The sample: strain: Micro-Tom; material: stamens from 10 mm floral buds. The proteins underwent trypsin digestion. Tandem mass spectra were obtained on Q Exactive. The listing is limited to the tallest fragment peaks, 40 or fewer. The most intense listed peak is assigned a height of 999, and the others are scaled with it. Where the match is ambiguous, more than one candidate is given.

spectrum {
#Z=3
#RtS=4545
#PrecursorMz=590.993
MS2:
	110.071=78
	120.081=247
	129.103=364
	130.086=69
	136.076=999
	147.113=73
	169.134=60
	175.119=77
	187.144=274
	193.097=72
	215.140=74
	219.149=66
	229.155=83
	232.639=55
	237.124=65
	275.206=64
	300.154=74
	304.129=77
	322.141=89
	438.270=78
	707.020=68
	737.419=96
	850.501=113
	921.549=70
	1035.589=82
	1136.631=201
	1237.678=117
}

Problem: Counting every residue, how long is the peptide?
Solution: Length: 16 residues.

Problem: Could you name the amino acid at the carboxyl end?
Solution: K, that is, lysine.

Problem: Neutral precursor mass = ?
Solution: 1769.957 Da; that is (m/z − 1.00728) times 3.

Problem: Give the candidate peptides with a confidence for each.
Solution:
* VGYTITTNALDALYKK (confidence 0.99)

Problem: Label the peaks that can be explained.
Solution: 129.103 a2; 130.086 y1-NH3; 136.076 imm Y; 147.113 y1; 187.144 TI-CO internal; 215.140 TI internal; 275.206 y2; 300.154 ALD internal; 304.129 GYT-H2O internal; 322.141 GYT internal; 438.270 y3; 737.419 y6; 850.501 y7; 921.549 y8; 1035.589 y9; 1136.631 y10; 1237.678 y11

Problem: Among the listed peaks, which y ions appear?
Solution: y1, y2, y3, y6, y7, y8, y9, y10 and y11.

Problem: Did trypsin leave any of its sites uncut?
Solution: 1: after K15.

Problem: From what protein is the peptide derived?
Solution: Dihydrolipoamide acetyltransferase component of pyruvate dehydrogenase complex (A0A3Q7IT31), residues 274 to 289.

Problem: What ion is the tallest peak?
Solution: The peak at m/z 136.076 is imm Y: the immonium ion of tyrosine.